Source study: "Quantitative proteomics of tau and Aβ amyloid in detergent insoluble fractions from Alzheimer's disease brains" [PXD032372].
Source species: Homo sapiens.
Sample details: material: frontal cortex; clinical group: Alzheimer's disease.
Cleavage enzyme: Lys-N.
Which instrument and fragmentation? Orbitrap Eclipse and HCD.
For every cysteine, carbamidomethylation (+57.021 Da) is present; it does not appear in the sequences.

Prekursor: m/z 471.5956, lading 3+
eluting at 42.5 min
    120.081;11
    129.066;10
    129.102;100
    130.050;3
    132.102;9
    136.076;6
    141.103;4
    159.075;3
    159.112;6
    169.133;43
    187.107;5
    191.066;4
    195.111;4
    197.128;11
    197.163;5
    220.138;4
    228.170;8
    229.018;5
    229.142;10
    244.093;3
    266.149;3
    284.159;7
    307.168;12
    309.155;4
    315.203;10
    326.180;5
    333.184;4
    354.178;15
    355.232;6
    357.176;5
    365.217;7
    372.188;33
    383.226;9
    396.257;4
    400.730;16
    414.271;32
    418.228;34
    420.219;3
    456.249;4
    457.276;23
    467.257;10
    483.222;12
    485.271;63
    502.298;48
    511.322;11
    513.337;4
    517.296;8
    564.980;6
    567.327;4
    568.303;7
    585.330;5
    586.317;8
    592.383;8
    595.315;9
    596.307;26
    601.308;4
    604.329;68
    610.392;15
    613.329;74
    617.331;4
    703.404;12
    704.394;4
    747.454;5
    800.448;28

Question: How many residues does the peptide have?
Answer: It has 14 residues.

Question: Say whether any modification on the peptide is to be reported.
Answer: No, none.

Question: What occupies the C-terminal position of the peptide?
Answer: Aspartate (D).

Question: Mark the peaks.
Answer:
m/z 191.066: y2
m/z 418.228: y4
m/z 517.296: y5
m/z 604.329: y6
m/z 703.404: y7
m/z 800.448: y8
m/z 400.730: y8++
m/z 372.188: b4
m/z 485.271: b5
m/z 613.329: b6
m/z 307.168: b6++
m/z 586.317: y6-H2O
m/z 456.249: y9-NH3++
m/z 354.178: b4-H2O
m/z 467.257: b5-H2O
m/z 595.315: b6-H2O
m/z 596.307: b6-NH3
m/z 457.276: a5
m/z 159.112: internal VS-CO
m/z 169.133: internal PV-CO
m/z 187.107: internal VS
m/z 197.128: internal PV
m/z 228.170: internal VK
m/z 244.093: internal GGE
m/z 266.149: internal PVS-H2O
m/z 284.159: internal PVS
m/z 315.203: internal SVK
m/z 357.176: internal GGEI
m/z 383.226: internal PVSV
m/z 414.271: internal VSVK
m/z 511.322: internal PVSVK
m/z 610.392: internal PVSVKV

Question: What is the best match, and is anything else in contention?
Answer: KGGEIQPVSVKVGD 99%

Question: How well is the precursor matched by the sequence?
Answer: Theory gives m/z 471.5963; the error is then -1.5 ppm.